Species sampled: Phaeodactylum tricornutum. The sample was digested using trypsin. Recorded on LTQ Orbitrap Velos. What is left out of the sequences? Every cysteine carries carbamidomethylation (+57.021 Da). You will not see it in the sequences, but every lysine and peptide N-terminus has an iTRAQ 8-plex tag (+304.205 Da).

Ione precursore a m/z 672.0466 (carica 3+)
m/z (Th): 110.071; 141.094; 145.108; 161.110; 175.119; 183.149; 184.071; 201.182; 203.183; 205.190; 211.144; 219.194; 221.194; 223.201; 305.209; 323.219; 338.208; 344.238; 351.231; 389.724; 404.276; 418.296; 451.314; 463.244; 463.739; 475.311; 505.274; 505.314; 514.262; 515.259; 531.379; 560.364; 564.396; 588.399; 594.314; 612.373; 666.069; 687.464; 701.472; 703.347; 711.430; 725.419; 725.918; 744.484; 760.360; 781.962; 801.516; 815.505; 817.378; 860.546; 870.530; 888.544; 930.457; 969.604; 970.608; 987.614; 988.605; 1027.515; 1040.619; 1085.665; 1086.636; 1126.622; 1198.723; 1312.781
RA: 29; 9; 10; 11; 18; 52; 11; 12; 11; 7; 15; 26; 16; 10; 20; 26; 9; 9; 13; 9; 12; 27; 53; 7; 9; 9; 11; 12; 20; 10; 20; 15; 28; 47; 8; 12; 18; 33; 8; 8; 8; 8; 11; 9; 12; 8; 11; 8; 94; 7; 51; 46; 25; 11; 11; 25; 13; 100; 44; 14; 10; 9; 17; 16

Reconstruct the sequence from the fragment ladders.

Precursor m/z 672.0466, charge 3+, neutral mass 2013.118 Da.

y series, read from the C-terminus, starting from water plus a proton (19.018):
y1 175.119: +156.101 = R
y(n) 515.259: +340.140 = a gap, not read here
y(n) 703.347: +188.088 = maybe S + T; order not shown
y(n) 760.360: +57.013 = G
y(n) 817.378: +57.018 = G
y(n) 930.457: +113.079 = L/I
y(n) 1027.515: +97.058 = P
Mass difference, last y ion to MH+: 986.61 = a gap, not read here

b series, N-terminal end first, starting from the mass of a proton (1.007):
b1 418.296: +417.289 = L/I with the terminal +304.21
b2 531.379: +113.083 = L/I
b3 588.399: +57.020 = G
b4 687.464: +99.065 = V
b5 744.484: +57.020 = G
b6 801.516: +57.032 = G
b7 888.544: +87.028 = S
b8 987.614: +99.070 = V

Result: LLGVGGSVPLGG<188.088><340.140>R, incomplete where a mass is shown. L stands for leucine or isoleucine, which have the same mass.

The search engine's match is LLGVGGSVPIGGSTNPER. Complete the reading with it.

ST weighs 188.080, for the gap of 188.088.
NPE weighs 340.138, for the gap of 340.140.
Whole peptide: calculated 2013.116 Da, measured 2013.118.

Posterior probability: 99%
Identified fragments:
- 175.119: y1
- 183.149: internal-PI-CO
- 211.144: internal-PI
- 418.296: b1
- 514.262: y10++
- 515.259: y4
- 531.379: b2
- 588.399: b3
- 687.464: b4
- 703.347: y6
- 744.484: b5
- 760.360: y7
- 801.516: b6
- 817.378: y8
- 860.546: a7
- 870.530: b7-H2O
- 888.544: b7
- 930.457: y9
- 969.604: b8-H2O
- 970.608: b8-H2O 13C
- 987.614: b8
- 1027.515: y10